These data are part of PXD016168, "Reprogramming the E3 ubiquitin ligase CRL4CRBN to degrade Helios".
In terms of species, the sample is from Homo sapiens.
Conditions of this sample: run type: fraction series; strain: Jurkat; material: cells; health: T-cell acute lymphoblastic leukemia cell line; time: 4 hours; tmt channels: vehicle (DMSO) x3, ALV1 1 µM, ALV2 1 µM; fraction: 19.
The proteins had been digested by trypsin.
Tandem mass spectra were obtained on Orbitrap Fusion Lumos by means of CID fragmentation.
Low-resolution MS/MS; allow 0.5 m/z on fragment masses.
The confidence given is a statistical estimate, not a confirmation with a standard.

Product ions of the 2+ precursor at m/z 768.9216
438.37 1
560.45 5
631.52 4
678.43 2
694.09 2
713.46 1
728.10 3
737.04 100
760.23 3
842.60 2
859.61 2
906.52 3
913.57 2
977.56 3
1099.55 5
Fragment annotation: 560.45: y3 +PSK[TMT6plex], 631.52: y4 +A, 859.61: y6 +VE, 678.43: b4, 906.52: b6 +VE, 977.56: b7 +A, 842.60: y6-NH3, 760.23: precursor-H2O^2+
Plausible peptides:
#1 [TMT6plex]-TAM[Oxidation]EVEAPSK[TMT6plex] [fairly high]
Theoretical neutral mass: 1535.8271 Da; Precursor mass error: +1.0 ppm; Explained intensity: 17%; Backbone bonds with an ion: 3 of 9; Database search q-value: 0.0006; From protein: Uncharacterized protein C11orf98 (C11orf98, E9PRG8); Organism: Homo sapiens; Residues the ladder does not order: T1-E4, V5-E6, P8-K10